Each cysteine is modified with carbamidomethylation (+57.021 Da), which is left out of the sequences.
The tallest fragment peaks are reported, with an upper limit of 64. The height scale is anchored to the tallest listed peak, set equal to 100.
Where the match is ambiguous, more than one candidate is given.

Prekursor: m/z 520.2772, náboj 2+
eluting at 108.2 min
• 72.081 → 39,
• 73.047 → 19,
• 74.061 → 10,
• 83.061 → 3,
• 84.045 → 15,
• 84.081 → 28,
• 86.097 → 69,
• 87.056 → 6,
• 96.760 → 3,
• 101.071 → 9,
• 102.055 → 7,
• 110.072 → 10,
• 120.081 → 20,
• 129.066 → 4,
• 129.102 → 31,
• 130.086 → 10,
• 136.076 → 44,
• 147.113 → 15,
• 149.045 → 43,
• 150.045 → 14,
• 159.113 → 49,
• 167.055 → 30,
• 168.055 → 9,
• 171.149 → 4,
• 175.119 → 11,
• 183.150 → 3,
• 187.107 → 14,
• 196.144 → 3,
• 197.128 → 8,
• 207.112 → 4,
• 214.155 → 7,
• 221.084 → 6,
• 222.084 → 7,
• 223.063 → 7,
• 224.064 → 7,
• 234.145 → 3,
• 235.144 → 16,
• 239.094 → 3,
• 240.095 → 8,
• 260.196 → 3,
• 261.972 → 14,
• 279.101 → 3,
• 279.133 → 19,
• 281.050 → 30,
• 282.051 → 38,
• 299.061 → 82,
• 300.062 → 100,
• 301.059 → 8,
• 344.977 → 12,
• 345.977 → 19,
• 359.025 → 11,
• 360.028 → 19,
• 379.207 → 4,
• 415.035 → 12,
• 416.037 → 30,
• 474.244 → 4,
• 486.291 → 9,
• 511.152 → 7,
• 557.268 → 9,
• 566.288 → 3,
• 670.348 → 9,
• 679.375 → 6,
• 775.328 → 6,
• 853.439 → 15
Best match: SVSSIEVYR
Match confidence: 0.80
Assigned peaks: V immonium (72.081), E-18 immonium (84.045), L/I immonium (86.097), E immonium (102.055), Y immonium (136.076), a2 (159.113), y1 (175.119), b2 (187.107), y4 (566.288), y5 (679.375), y7 (853.439)

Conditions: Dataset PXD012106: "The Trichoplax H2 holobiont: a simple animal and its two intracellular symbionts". Sample from Trichoplax sp. H2. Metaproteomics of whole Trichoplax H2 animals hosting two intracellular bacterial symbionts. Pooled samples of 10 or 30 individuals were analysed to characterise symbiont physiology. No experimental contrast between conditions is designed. The sample: material: whole animals. The protease used was trypsin. For these measurements the instrument was Q Exactive and fragmentation was done by HCD.